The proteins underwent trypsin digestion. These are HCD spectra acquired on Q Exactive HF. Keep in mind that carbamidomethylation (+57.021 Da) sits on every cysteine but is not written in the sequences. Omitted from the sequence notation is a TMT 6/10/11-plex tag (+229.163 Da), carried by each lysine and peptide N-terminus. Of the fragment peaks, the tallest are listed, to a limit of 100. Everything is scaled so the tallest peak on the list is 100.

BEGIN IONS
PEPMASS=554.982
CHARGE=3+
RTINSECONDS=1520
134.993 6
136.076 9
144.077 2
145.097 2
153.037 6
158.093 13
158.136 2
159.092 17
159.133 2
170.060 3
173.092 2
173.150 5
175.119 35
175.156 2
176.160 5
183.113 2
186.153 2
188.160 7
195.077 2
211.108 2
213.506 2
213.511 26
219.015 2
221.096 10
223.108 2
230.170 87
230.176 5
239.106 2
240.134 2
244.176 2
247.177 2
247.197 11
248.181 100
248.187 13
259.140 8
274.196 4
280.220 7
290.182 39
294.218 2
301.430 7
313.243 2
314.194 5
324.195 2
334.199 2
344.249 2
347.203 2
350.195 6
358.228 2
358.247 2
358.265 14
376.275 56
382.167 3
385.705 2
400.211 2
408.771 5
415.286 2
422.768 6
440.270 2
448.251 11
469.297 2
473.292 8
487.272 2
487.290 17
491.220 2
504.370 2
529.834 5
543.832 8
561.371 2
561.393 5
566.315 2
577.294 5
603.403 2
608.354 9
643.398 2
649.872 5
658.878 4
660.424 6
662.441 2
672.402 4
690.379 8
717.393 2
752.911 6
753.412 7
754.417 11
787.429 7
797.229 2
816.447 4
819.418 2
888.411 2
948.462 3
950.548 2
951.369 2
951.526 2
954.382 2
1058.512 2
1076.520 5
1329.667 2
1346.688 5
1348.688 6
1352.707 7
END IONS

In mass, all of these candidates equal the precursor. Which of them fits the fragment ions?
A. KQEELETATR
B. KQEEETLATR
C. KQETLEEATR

A
For the b and y ions, the match counts are 15 for A, 11 for B and 11 for C.

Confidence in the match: 90%
Annotated peaks: {"158.093": "y1-NH3+", "175.119": "y1+", "230.170": "whole tag", "259.140": "y2-NH3+", "294.218": "b1++", "347.203": "y3+", "358.247": "b2++", "422.768": "b3++", "448.251": "y4+", "487.290": "b4++", "543.832": "b5++", "577.294": "y5+", "608.354": "b6++", "649.872": "b7-H2O++", "658.878": "b7++", "690.379": "y6+", "819.418": "y7+", "948.462": "y8+", "1058.512": "y9-H2O+", "1076.520": "y9+"}